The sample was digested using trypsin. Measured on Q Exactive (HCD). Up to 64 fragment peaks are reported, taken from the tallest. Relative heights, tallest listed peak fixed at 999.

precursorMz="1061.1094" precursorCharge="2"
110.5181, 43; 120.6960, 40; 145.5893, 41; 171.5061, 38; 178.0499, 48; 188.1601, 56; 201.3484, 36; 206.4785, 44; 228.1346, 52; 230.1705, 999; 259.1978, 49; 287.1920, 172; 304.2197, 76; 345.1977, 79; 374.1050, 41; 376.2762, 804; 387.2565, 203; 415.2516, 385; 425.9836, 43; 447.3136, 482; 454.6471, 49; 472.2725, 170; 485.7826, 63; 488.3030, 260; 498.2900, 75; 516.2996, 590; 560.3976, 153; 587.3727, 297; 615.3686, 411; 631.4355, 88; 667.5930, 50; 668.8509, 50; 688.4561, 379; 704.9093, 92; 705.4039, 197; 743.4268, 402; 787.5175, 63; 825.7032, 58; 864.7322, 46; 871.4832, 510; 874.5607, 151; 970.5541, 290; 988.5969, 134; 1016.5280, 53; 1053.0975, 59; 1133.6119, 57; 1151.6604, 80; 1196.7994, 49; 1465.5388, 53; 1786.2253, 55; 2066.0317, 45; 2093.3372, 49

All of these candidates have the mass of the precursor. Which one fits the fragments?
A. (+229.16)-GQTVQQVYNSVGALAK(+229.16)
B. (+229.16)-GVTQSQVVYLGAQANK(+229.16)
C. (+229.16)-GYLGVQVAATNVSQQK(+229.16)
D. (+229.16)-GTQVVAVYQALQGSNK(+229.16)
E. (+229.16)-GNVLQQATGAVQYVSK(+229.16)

A = (+229.16)-GQTVQQVYNSVGALAK(+229.16). How many b and y ions does each candidate match? 17 for A, 3 for B, 2 for C, 4 for D and 2 for E.

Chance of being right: 0.99
Identified fragments: 228.1346 [internal VQ], 230.1705 [whole tag], 259.1978 [a1], 287.1920 [b1], 376.2762 [y1], 387.2565 [a2], 415.2516 [b2], 447.3136 [y2], 488.3030 [a3], 498.2900 [b3-H2O], 516.2996 [b3], 560.3976 [y3], 587.3727 [a4], 615.3686 [b4], 631.4355 [y4], 688.4561 [y5], 743.4268 [b5], 787.5175 [y6], 871.4832 [b6], 874.5607 [y7], 970.5541 [b7], 988.5969 [y8], 1133.6119 [b8], 1151.6604 [y9]